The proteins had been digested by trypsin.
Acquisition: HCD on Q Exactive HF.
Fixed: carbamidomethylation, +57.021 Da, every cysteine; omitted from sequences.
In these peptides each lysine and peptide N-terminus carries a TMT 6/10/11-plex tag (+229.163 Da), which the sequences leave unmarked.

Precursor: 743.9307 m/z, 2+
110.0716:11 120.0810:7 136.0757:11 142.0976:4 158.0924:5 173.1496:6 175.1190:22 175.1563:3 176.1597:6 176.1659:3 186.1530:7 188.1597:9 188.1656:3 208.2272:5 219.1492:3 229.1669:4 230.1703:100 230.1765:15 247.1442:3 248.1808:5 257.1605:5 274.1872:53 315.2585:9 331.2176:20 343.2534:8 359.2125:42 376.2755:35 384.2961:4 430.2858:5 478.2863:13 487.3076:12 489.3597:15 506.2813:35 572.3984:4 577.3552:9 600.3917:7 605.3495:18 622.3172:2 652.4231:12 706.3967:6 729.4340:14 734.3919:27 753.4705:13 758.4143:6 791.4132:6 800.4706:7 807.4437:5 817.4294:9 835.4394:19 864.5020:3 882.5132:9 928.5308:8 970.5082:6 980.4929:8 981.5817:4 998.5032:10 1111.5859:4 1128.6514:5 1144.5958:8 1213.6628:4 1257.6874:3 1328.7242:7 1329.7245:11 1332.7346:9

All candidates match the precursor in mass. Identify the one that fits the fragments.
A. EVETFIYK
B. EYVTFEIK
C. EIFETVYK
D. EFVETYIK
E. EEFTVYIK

D; EFVETYIK. Matching the b and y ions to the spectrum gives 6 for A, 6 for B, 4 for C, 14 for D and 8 for E.

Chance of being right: 0.99
What each peak is: 376.2755 (y1 +K); 489.3597 (y2 +I); 652.4231 (y3 +Y); 753.4705 (y4 +T); 882.5132 (y5 +E); 981.5817 (y6 +V); 1128.6514 (y7 +F); 359.2125 (b1 +E); 506.2813 (b2 +F); 605.3495 (b3 +V); 734.3919 (b4 +E); 835.4394 (b5 +T); 998.5032 (b6 +Y); 1111.5859 (b7 +I); 864.5020 (y5-H2O); 817.4294 (b5-H2O); 980.4929 (b6-H2O); 331.2176 (a1); 478.2863 (a2); 577.3552 (a3); 706.3967 (a4); 807.4437 (a5); 970.5082 (a6); 219.1492 (int(FV-CO)); 247.1442 (int(FV)); 120.0810 (immonium F); 136.0757 (immonium Y); 230.1703 (intact tag)